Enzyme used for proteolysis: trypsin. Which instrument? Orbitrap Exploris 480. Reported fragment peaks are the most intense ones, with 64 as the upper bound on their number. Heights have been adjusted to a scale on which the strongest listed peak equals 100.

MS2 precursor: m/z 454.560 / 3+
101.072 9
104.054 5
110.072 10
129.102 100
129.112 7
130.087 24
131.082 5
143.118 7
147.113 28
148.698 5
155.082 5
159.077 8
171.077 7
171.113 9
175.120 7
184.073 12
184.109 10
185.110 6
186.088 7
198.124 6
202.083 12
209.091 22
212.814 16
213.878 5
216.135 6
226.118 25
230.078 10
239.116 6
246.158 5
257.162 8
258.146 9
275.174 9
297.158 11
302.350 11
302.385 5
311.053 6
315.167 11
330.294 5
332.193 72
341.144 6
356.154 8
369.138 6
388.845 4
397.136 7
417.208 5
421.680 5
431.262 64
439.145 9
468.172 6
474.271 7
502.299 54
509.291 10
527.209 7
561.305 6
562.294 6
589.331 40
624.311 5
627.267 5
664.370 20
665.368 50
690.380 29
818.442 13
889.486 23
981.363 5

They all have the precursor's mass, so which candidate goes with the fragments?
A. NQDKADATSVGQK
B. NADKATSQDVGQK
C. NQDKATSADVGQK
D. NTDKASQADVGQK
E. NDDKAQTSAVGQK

E, sequence NDDKAQTSAVGQK.

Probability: 0.99
Assigned peaks:
y1	147.113
y2	275.174
y3	332.193
y4	431.262
y4++	216.135
y5	502.299
y6	589.331
y7	690.380
y8	818.442
y9	889.486
y10++	509.291
y12++	624.311
b2	230.078
y1-H2O	129.102
y1-NH3	130.087
y2-H2O	257.162
y2-NH3	258.146
y3-NH3	315.167
b5-NH3	527.209
b8-H2O++	421.680
a2	202.083
int SA-CO	131.082
int AV-CO	143.118
int SA	159.077
int AV	171.113
int GQ	186.088
imm Q	101.072